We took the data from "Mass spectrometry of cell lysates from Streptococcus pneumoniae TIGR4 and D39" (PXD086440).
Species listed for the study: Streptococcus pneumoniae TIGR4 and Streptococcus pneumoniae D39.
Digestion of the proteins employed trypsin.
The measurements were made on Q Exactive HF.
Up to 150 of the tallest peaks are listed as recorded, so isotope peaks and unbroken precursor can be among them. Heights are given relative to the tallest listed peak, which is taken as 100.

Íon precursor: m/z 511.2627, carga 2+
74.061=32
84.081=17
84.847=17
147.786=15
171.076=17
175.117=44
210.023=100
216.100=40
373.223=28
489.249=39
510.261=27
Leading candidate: TNYNRPTR [90%]
Formula: C42H68N16O14 | Backbone bonds with an ion: 3 of 7 | From protein: ATP-dependent DNA helicase (pcrA, A0A0H2ZN88)
Assigned peaks: 175.117 is y1, 216.100 is b2, 74.061 is a1, 373.223 is y3